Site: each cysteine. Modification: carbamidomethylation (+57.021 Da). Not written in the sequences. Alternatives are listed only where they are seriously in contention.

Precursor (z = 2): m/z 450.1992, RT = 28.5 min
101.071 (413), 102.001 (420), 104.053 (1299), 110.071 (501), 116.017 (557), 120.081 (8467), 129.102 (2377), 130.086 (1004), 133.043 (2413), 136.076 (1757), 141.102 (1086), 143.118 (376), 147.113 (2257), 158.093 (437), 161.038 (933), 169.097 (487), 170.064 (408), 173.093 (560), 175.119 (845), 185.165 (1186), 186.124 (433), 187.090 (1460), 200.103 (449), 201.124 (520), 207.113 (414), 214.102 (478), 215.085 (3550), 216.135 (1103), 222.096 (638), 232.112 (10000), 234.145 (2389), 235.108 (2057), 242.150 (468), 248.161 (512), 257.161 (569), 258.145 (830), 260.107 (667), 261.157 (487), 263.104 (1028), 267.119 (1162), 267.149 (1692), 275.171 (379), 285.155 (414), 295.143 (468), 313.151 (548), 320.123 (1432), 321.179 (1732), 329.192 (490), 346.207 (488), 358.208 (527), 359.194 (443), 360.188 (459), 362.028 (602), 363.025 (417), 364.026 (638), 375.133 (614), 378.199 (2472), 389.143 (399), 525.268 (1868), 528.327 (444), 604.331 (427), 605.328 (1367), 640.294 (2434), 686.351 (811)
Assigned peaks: y1 +K 147.113, y2 +S 234.145, y3 +S 321.179, y4 +G 378.199, y5 +F 525.268, y6 +D 640.294, b2 +CV 260.107, b3 +D 375.133, y1-H2O 129.102, y1-NH3 130.086, y2-H2O 216.135, y4-H2O 360.188, a1 133.043, a2 232.112, internal-DF-CO 235.108, internal-DF 263.104, internal-DFG 320.123, imm. F 120.081
Call: CVDFGSSK
Conf.: very strong
PTMs: only the fixed ones
Calculated mass: 898.3855 Da
Precursor error: -1.8 ppm
Explained intensity: 57%
Backbone bonds with an ion: 6 of 7
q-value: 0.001
Measured neutral mass: 898.384 Da

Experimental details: Sample organism: Arabidopsis thaliana. GFP-Trap immunoprecipitation from flower extracts (4 h, 4 °C), short SDS-PAGE, in-gel reduction, alkylation and trypsin digestion; LC-MS/MS on LTQ Orbitrap Elite. Sample details: material: flowers; genotype: ILP1-GFP transgenic; treatment: pull-down with ILP1-GFP bait; extract: GFP-Trap immunoprecipitate. For digestion, trypsin was used. The instrument in this experiment was LTQ Orbitrap Elite; ions were fragmented by HCD.